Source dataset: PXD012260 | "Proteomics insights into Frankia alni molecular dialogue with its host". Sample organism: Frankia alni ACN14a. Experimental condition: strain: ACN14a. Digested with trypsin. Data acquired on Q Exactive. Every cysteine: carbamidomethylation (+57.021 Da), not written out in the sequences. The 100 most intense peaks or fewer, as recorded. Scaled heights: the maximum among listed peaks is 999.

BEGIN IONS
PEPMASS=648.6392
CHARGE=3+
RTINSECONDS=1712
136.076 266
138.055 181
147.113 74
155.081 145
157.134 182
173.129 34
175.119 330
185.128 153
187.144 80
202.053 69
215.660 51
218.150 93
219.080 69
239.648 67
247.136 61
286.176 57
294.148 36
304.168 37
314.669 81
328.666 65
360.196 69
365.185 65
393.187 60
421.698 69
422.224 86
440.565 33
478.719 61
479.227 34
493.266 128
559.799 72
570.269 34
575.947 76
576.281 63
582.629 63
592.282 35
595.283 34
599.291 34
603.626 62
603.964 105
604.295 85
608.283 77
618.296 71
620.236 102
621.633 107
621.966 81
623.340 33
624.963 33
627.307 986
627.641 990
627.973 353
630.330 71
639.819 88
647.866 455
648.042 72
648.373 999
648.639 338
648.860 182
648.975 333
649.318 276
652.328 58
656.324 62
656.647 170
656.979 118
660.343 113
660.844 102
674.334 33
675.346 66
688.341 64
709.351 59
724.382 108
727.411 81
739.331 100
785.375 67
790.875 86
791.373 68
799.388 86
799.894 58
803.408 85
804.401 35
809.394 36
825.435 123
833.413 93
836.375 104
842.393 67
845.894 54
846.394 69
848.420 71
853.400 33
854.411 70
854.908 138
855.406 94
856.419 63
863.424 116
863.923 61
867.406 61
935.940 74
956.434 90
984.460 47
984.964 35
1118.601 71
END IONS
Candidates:
1. AM(+15.99)QYDLRENAEEFRR 90%
Modifications: oxidation on M2; Molecular formula: C81H126N26O28S; Theoretical neutral mass: 1942.8956 Da; Error: +0.1 ppm; Share of listed intensity explained: 42%; Bonds covered: 7 of 14; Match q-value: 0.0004; Protein: Uncharacterized protein (FRAAL2211, Q0RNM6); Protein positions: 172-186; Observed mass: 1942.896 Da; Order taken from the database: Y4-D5, L6-E11, F13-R14
Peaks accounted for:
136.076: immonium Y
155.081: b2-CH4SO
175.119: y1
219.080: b2
239.648: y3^2+
304.168: y4^2+
575.947: y13^3+
576.281: y13^3+ isotope
595.283: y9-NH3^2+
624.963: y14^3+
627.307: prec-CH4SO^3+
627.641: prec-CH4SO^3+ isotope
627.973: prec-CH4SO^3+ 2nd isotope
648.639: prec^3+
648.975: prec^3+ isotope
660.343: y10^2+
660.844: y10^2+ isotope
709.351: y11-NH3^2+
790.875: y12-NH3^2+
791.373: y12-NH3^2+ isotope
799.388: y12^2+
799.894: y12^2+ isotope
854.411: y13-H2O^2+
854.908: y13-NH3^2+
855.406: y13-NH3^2+ isotope
863.424: y13^2+
863.923: y13^2+ isotope